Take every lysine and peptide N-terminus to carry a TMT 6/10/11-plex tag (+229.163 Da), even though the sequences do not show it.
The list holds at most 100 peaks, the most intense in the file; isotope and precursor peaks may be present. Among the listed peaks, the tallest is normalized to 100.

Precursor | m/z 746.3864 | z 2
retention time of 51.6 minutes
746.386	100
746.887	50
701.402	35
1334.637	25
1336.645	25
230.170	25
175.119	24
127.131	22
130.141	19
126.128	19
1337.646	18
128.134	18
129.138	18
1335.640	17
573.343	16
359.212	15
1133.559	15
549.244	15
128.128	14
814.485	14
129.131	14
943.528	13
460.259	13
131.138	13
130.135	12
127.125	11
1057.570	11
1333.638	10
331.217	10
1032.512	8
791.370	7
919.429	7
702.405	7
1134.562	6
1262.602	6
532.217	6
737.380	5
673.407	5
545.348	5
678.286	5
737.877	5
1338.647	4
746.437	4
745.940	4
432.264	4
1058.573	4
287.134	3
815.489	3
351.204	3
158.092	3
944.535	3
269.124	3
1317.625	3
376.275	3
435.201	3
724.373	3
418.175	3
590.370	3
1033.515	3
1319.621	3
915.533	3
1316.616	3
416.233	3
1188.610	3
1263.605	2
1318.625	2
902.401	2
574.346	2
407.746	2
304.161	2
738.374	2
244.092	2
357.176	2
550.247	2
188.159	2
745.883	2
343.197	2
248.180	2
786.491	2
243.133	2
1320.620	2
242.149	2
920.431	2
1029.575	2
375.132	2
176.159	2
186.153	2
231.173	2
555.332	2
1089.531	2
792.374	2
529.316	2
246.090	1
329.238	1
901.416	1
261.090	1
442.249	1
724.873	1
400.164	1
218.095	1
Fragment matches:
prec^2	746.39
prec^2+i	746.89
b4	701.40
intact tag	230.17
y1	175.12
tag reporter	127.13
tag reporter	130.14
tag reporter	126.13
tag reporter	128.13
tag reporter	129.14
b3	573.34
b1	359.21
y9	1133.56
y4	549.24
tag reporter	128.13
b5	814.49
tag reporter	129.13
b6	943.53
b2	460.26
tag reporter	131.14
tag reporter	130.14
tag reporter	127.13
b7	1057.57
a1	331.22
y8	1032.51
y6	791.37
y7	919.43
b4+i	702.41
y9+i	1134.56
y4-NH3	532.22
prec-H2O^2	737.38
a4	673.41
a3	545.35
y5	678.29
prec-H2O^2+i	737.88
a2	432.26
b7+i	1058.57
y2-NH3	287.13
b5+i	815.49
y1-NH3	158.09
b6+i	944.54
y3	435.20
y3-NH3	418.18
y8+i	1033.52
a6	915.53
b8	1188.61
y7-NH3	902.40
b3+i	574.35
y2	304.16
prec-H2O^2+2i	738.37
int EN	244.09
int LEN	357.18
y4+i	550.25
int TLQ	343.20
a5	786.49
int LE	243.13
int LQ	242.15
y7+i	920.43
a7	1029.58
int ENM	375.13
intact tag+i	231.17
b3-H2O	555.33
y6+i	792.37
int NM	246.09
y7-H2O	901.42
int ME	261.09
b2-H2O	442.25
int NM-CO	218.10
Match: ETLQLENMER
Match confidence: high
Mods: only the fixed ones
Formula: C59[13C]4H107N16[15N]O22S
Explained intensity: 80%
Bond coverage: 9 of 9

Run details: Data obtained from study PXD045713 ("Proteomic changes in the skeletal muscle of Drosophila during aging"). The sample was sourced from Drosophila melanogaster. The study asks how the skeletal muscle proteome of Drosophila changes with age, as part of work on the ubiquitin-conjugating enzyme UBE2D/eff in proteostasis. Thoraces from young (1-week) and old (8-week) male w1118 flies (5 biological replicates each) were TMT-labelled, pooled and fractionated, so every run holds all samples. Recorded for this sample: run type: fraction series; strain: w1118; material: thorax (skeletal muscle), male; mixed conditions: age 1 week and 8 weeks; fraction: 3. Enzyme used for proteolysis: trypsin. Acquired on Orbitrap Fusion with HCD.